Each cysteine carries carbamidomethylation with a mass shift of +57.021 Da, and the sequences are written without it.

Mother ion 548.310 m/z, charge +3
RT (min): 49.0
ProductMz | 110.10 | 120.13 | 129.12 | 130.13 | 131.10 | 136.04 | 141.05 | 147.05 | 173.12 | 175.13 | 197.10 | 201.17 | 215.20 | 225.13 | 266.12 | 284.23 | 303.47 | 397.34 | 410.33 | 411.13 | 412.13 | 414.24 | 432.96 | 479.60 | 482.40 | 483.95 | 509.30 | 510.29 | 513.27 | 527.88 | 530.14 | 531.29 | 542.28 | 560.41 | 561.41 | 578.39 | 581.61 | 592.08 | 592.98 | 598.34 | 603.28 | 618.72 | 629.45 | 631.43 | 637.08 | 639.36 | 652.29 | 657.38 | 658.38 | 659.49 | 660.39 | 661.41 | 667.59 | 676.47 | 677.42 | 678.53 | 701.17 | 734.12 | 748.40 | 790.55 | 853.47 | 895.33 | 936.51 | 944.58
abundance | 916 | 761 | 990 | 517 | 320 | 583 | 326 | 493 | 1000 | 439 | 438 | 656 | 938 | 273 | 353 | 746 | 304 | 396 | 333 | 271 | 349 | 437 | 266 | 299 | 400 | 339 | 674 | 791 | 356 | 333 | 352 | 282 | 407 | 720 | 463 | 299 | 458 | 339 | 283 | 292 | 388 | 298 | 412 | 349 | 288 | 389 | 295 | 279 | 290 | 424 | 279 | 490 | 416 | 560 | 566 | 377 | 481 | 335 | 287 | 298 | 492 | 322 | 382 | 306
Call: ELSLQKGDIVYIHK
Probability: 99%
Alternatives: n/a
PTMs: none
Theoretical neutral mass: 1641.9090 Da
Explained intensity: 27%
Backbone bonds with an ion: 8 of 13
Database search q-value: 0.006
From protein: Vinexin (Sorbs3, Q9R1Z8)
Protein's organism: Mus musculus
Neutral mass: 1641.908 Da
Residues the ladder does not order: E1-L2, L4-K6, G7-I9
Matched peaks:
| m/z | ion |
|---|---|
| 147.05 | y1 |
| 284.23 | y2 |
| 397.34 | y3 |
| 560.41 | y4 |
| 659.49 | y5 |
| 944.58 | y8 |
| 657.38 | y11²⁺ |
| 701.17 | y12²⁺ |
| 129.12 | y1-H2O |
| 225.13 | b2-H2O |
| 215.20 | a2 |
| 110.10 | H immonium |
| 136.04 | Y immonium |

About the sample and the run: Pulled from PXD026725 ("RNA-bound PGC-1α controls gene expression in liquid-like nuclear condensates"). The sample under study is from Mus musculus. Digestion of the proteins employed trypsin. Low-resolution MS/MS; allow 0.5 m/z on fragment masses.